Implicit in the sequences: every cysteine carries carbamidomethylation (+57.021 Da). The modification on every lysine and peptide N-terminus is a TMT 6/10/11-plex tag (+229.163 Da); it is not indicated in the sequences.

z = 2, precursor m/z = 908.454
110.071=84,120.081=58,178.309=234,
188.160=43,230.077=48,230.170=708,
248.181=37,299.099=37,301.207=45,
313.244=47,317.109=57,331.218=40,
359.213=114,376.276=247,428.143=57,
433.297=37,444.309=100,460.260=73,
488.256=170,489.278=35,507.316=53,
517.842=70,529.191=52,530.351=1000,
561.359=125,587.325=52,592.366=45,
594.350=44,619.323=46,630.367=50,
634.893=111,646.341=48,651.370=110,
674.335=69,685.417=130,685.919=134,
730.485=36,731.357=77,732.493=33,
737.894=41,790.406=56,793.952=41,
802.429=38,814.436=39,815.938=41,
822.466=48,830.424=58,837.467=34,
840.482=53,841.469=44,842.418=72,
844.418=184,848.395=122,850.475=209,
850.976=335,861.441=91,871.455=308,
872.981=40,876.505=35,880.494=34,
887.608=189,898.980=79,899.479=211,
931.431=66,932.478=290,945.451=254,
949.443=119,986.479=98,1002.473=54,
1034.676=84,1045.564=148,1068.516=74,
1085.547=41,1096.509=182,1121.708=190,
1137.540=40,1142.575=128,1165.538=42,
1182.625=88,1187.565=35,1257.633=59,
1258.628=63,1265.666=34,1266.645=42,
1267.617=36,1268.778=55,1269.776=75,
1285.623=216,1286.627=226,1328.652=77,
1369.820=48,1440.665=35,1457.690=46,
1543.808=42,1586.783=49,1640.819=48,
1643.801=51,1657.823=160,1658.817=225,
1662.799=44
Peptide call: EEWGVDGYGSMK
Posterior probability: 99%
Monoisotopic mass: 1814.8915 Da
Matched intensity: 29%
Bonds covered: 11 of 11
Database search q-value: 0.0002
Precursor neutral mass: 1814.893 Da
Order not fixed by the main ion series: none
Assigned peaks:
ion	m/z
tag ion	230.170
a1	331.218
b1	359.213
y1	376.276
a2	460.260
b2	488.256
y2	507.316
y3	594.350
a3	646.341
y4	651.370
b3	674.335
b4	731.357
a5	802.429
y5	814.436
b5	830.424
y6	871.455
b6	945.451
y7	986.479
b7	1002.473
y8-NH3	1068.516
y8	1085.547
a8	1137.540
y9	1142.575
b8	1165.538
y10	1328.652
y11-NH3	1440.665
y11	1457.690

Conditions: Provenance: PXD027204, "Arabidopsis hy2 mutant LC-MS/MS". The sample was sourced from Arabidopsis thaliana. The proteins were cleaved with trypsin. Which instrument and fragmentation? Orbitrap Fusion Lumos and HCD.